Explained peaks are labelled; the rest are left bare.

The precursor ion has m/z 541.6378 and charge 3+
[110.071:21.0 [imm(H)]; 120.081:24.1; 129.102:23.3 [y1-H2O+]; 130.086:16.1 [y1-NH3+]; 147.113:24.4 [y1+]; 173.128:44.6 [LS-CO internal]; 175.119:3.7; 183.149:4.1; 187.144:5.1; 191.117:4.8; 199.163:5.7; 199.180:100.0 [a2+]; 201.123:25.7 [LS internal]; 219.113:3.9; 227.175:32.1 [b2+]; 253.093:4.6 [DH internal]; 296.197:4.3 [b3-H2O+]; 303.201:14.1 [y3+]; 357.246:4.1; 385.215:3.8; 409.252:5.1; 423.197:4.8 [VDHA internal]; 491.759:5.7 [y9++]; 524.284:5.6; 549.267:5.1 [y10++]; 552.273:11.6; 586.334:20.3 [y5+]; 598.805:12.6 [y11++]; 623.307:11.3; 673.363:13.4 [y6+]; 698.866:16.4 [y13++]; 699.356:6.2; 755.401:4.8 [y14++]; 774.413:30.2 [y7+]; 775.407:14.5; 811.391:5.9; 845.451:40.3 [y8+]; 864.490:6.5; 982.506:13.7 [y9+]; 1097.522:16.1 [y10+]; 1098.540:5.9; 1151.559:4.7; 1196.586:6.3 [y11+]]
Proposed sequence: LLSIVDHATSPWGVK, confident
Mods: none
Chemical formula: C75H119N19O21
Cleavages seen: 11 of 14
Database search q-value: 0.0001
Protein: Protein QmcA (VC_0976, Q9KTC6)
Location: 143-157
Species: Vibrio cholerae
Order not fixed by the main ion series: S3-I4, P11-W12, G13-V14

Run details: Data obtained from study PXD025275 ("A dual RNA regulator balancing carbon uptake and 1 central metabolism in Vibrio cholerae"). Sample: Vibrio cholerae O1 biovar El Tor str. N16961. Sample conditions: material: cell lysate immunoprecipitate; genotype: wild type with empty vector control; treatment: anti-FLAG pull-down; medium: LB; time: mid-log phase. For digestion, trypsin was used. Spectra were recorded on Q Exactive Plus using HCD fragmentation.